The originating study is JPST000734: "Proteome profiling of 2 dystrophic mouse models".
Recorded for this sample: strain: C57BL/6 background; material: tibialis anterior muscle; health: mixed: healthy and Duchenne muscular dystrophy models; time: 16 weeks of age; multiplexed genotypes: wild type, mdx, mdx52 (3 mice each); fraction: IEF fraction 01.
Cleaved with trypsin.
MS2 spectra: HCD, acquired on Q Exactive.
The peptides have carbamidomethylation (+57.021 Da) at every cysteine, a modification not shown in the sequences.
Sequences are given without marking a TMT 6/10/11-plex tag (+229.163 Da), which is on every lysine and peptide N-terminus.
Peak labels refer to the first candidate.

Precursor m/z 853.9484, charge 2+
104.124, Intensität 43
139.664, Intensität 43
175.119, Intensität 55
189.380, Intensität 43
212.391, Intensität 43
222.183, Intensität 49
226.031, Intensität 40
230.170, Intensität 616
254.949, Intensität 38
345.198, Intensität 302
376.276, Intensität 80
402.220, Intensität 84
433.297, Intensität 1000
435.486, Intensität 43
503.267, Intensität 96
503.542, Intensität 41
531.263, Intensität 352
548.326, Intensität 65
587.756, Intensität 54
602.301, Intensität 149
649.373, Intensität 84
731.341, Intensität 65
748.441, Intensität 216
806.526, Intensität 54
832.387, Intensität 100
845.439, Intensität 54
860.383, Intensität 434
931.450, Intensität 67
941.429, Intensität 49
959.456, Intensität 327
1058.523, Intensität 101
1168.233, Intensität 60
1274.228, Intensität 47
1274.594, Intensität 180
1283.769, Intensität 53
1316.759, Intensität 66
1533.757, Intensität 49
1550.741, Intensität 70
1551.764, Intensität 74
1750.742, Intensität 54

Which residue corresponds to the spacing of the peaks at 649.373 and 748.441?
The difference is 99.068, which corresponds to valine (V), residue mass 99.068.

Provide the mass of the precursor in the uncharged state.
1705.882 Da. Working: subtract the proton mass 1.00728 from the m/z, then multiply by 2.

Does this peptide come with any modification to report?
Yes (deamidation on N10).

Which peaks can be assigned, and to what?
m/z 376.276: y(1) +K
m/z 433.297: y(2) +G
m/z 548.326: y(3) +N[Deamidated]
m/z 649.373: y(4) +T
m/z 748.441: y(5) +V
m/z 345.198: b(1) +D
m/z 402.220: b(2) +G
m/z 531.263: b(3) +E
m/z 602.301: b(4) +A
m/z 731.341: b(5) +E
m/z 860.383: b(6) +E
m/z 959.456: b(7) +V
m/z 1058.523: b(8) +V
m/z 1274.594: b(10) +TN[Deamidated]
m/z 503.267: a(3)
m/z 832.387: a(6)
m/z 845.439: precursor-17^2
m/z 230.170: intact tag

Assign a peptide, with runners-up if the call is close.
  DGEAEEVVTN[Deamidated]GK (0.99)

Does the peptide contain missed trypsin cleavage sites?
The peptide contains none.

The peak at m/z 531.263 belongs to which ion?
At m/z 531.263 the ion is b(3), which denotes the first 3 residues (DGE), charge 1+.

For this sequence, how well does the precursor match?
m/z (calc) = 853.9461; error = +2.7 ppm.